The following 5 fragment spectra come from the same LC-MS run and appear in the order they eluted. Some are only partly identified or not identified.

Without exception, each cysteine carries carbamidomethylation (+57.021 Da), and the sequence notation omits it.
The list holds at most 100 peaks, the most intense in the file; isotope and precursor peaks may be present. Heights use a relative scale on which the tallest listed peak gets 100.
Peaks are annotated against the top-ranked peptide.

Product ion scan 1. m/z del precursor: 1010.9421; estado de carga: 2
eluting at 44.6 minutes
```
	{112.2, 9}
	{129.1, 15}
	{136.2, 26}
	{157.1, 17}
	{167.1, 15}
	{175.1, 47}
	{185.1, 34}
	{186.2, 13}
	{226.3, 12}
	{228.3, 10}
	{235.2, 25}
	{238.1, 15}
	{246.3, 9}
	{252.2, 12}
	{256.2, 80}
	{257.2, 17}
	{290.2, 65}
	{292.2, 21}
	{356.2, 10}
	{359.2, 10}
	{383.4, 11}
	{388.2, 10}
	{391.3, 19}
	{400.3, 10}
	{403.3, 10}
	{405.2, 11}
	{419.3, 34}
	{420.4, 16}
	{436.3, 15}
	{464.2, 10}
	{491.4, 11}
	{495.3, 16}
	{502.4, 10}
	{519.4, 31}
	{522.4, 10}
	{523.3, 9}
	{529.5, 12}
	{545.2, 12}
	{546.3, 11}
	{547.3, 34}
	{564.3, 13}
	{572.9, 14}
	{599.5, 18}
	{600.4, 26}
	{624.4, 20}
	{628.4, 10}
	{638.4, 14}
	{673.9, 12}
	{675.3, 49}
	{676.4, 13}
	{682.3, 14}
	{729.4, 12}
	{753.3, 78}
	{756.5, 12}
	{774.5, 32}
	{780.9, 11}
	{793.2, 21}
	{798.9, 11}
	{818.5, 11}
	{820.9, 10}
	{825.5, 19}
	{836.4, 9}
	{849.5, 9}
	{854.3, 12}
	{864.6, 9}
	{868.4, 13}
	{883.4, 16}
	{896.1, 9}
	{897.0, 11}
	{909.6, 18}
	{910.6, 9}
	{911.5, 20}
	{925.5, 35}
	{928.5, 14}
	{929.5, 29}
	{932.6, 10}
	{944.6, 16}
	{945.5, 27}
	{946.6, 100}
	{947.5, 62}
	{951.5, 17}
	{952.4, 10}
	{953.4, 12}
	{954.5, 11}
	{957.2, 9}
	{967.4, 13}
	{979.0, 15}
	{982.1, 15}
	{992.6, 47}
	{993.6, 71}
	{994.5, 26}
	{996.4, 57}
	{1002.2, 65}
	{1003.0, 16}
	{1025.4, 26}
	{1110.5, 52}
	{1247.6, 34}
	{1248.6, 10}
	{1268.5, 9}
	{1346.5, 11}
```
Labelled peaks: 136.2 -> immonium Y, 157.1 -> a2+, 167.1 -> b2-H2O+, 175.1 -> y1+, 185.1 -> b2+, 238.1 -> b3-H2O+, 256.2 -> b3+, 290.2 -> y2+, 388.2 -> y3-NH3+, 391.3 -> a4+, 405.2 -> y3+, 419.3 -> b4+, 519.4 -> y4+, 547.3 -> b5+, 624.4 -> y11++, 673.9 -> y12++, 675.3 -> b6+, 676.4 -> b6+ M+1, 682.3 -> y5+, 753.3 -> y6+, 756.5 -> b7-H2O+, 774.5 -> b7+, 868.4 -> y7+, 883.4 -> y15++ or a8+, 911.5 -> b8+, 925.5 -> y8+, 996.4 -> y9+, 1002.2 -> prec-H2O++, 1110.5 -> y10+, 1247.6 -> y11+, 1248.6 -> y11+ M+1, 1346.5 -> y12+
Interpretation: [+42.0106]-AAAYQQVHNAGDAYNDDR - probable
Monoisotopic mass: 2019.8671 Da
Precursor mass error: +1.3 ppm
Share of listed intensity explained: 46%
Bonds covered: 16 of 17
Organism: Salmonella phage

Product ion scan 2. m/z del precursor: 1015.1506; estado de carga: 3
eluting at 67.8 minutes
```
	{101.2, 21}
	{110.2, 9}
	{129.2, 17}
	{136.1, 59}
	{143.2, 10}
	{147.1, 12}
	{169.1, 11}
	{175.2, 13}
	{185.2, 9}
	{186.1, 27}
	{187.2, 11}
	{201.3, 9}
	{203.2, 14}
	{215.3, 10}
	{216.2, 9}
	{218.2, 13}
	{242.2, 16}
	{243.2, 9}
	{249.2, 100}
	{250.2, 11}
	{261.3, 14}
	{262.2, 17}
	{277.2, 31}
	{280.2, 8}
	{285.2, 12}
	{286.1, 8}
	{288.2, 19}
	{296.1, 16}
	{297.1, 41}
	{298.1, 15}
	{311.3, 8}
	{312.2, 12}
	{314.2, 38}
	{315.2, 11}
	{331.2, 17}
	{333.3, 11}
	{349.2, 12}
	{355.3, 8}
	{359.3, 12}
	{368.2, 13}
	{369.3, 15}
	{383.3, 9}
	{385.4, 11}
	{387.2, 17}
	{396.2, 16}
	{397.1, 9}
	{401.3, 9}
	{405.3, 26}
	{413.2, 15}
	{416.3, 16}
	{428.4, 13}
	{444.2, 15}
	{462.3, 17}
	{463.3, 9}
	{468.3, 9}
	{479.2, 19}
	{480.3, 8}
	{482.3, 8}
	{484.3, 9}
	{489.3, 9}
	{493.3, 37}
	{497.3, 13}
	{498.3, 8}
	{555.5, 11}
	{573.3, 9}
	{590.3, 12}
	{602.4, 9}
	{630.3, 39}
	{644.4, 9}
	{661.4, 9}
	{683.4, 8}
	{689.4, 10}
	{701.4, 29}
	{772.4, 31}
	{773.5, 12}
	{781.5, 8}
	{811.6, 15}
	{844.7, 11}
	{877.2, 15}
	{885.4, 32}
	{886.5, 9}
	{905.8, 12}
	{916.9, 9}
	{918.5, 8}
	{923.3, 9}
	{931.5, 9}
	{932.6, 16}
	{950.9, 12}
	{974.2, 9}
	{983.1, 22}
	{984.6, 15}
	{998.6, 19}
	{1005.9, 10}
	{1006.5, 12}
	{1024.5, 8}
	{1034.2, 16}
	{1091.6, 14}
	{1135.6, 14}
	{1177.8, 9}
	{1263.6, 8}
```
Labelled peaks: 110.2 -> immonium H, 129.2 -> y1-H2O+, 136.1 -> immonium Y, 147.1 -> y1+, 218.2 -> y2+, 249.2 -> a2+, 277.2 -> b2+, 333.3 -> y3+, 405.3 -> b3+, 462.3 -> b4+, 493.3 -> y4+, 590.3 -> b5+, 630.3 -> y5+, 661.4 -> a6+, 689.4 -> b6+, 701.4 -> y6+, 772.4 -> y7+, 811.6 -> y14++, 877.2 -> y15++, 885.4 -> y8+, 886.5 -> y8+ M+1, 984.6 -> y17++, 998.6 -> y9+, 1034.2 -> y18++, 1091.6 -> y19++, 1135.6 -> y10+, 1177.8 -> y21++, 1263.6 -> y11+
Interpretation: YIQGQVTADVSQMTEQQHLLAAHCDAK as its M+1 isotope - secure
Monoisotopic mass: 3041.4335 Da
Share of listed intensity explained: 41%
Bonds covered: 21 of 26

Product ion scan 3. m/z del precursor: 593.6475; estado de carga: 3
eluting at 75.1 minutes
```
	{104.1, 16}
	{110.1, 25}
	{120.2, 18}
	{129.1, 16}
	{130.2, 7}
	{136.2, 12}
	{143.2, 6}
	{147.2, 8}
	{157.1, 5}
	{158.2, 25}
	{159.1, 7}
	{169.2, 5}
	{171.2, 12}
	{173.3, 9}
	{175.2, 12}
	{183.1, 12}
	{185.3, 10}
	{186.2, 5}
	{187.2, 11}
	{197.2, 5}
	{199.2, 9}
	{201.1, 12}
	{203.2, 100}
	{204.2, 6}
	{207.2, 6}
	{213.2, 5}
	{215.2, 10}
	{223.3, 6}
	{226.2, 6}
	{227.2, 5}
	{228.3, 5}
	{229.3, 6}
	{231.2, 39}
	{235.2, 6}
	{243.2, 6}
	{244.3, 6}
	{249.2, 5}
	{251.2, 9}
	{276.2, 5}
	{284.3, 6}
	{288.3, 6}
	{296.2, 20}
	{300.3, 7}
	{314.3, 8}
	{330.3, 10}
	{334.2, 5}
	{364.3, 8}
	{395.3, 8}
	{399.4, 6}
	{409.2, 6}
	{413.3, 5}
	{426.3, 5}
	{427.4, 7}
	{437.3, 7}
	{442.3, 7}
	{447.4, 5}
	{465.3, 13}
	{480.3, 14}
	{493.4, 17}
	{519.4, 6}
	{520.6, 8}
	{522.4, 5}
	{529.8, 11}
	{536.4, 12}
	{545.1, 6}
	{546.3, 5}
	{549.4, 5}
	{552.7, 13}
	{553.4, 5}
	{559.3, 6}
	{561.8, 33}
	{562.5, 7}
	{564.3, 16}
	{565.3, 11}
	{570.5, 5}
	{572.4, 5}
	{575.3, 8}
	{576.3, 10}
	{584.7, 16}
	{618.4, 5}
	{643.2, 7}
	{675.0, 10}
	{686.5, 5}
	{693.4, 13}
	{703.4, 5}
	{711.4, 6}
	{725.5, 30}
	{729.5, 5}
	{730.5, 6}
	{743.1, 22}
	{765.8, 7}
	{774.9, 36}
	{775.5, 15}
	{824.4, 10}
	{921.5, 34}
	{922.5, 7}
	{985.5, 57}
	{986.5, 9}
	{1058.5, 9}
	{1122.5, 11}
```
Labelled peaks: -
Interpretation: unknown

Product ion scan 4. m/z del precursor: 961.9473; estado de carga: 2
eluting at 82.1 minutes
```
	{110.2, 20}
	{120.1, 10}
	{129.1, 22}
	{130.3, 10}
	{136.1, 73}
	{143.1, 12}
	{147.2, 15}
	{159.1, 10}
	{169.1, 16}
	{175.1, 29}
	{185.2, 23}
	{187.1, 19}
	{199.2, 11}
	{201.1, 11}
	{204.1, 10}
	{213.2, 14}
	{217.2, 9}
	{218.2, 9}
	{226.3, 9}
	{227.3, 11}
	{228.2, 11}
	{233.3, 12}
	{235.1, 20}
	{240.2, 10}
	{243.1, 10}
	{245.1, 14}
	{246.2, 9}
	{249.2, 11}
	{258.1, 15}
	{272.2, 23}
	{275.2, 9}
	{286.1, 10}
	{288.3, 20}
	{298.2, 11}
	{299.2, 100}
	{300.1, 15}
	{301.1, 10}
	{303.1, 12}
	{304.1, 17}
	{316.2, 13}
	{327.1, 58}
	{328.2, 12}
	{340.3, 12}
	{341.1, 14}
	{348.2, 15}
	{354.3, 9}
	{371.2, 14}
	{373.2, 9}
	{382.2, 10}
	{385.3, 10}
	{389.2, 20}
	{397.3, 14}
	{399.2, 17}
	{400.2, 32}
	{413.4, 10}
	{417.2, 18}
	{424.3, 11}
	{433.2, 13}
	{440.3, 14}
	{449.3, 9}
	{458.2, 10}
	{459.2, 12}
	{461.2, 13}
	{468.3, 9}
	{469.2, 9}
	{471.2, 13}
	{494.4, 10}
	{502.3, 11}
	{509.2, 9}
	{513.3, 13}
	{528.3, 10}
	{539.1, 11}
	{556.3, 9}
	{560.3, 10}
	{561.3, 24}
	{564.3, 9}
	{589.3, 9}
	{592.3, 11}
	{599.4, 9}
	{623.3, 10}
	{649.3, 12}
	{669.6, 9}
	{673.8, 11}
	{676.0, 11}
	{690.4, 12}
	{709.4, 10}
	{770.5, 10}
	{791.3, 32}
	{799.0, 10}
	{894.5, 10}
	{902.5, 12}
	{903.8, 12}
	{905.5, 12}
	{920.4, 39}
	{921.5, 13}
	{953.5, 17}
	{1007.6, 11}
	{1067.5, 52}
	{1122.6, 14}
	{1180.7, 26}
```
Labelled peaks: 120.1 -> immonium F, 175.1 -> y1+, 288.3 -> y2+, 299.2 -> a2+, 327.1 -> b2+, 399.2 -> y3-H2O+, 400.2 -> y3-NH3+, 417.2 -> y3+, 440.3 -> b3+, 561.3 -> y5+, 690.4 -> y6+, 791.3 -> y7+, 799.0 -> y14++, 920.4 -> y8+, 921.5 -> y8+ M+1, 1067.5 -> y9+, 1180.7 -> y10+
Interpretation: YYLN[+0.9840]GMLFETEGSELR - probable
Monoisotopic mass: 1921.8768 Da
Precursor mass error: +1.7 ppm
Share of listed intensity explained: 32%
Bonds covered: 11 of 15

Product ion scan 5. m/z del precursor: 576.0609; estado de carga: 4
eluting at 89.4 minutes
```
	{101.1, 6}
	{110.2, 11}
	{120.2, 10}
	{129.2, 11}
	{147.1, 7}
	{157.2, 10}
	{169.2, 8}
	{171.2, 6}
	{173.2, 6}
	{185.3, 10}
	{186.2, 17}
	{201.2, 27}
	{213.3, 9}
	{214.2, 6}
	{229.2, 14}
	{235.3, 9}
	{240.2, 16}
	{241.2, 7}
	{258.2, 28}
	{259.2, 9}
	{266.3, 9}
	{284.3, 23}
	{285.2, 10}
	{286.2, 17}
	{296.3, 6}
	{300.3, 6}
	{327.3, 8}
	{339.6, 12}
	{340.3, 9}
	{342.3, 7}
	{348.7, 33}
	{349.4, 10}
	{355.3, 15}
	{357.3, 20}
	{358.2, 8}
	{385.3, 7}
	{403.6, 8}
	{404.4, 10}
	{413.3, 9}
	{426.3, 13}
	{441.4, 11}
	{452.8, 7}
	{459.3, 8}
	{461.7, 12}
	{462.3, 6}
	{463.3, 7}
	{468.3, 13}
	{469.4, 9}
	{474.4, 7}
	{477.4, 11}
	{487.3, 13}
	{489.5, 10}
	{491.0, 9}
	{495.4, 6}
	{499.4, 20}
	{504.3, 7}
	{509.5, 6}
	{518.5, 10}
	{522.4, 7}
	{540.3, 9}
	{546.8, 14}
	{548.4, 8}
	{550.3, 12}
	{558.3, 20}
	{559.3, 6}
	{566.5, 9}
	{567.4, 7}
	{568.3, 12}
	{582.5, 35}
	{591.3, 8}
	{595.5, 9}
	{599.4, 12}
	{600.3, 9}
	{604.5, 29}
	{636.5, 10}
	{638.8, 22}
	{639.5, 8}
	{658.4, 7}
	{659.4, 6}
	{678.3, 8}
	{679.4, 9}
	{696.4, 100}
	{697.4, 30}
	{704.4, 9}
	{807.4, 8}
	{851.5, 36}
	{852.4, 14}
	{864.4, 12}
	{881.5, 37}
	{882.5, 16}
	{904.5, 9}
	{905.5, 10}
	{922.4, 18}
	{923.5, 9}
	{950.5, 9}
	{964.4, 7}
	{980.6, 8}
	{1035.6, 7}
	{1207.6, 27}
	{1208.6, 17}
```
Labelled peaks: 110.2 -> immonium H, 120.2 -> immonium F, 147.1 -> y1+, 284.3 -> y2+, 300.3 -> y5++, 348.7 -> y6++, 355.3 -> y3+, 358.2 -> b3+, 441.4 -> y8++, 462.3 -> b8++, 468.3 -> y4+, 491.0 -> y9++, 599.4 -> y5+, 678.3 -> y6-H2O+, 696.4 -> y6+, 697.4 -> y6+ M+1, 807.4 -> y7-NH3+, 851.5 -> b16++, 864.4 -> y8-NH3+, 881.5 -> y8+, 882.5 -> y8+ M+1, 905.5 -> b8-H2O+, 980.6 -> y9+
Interpretation: [+43.0058]-TNVPHIFAIGDIVGQPMLAHK - probable
Monoisotopic mass: 2300.2100 Da
Precursor mass error: +2.0 ppm
Share of listed intensity explained: 33%
Bonds covered: 10 of 20

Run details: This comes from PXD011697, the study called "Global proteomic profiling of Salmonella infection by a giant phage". The sample was sourced from Salmonella phage SPN3US. Sample details: material: cells; medium: M9CA medium with glucose. Proteins were proteolysed with trypsin. Source instrument: Orbitrap Fusion Lumos. Fragment tolerance: 0.5 m/z.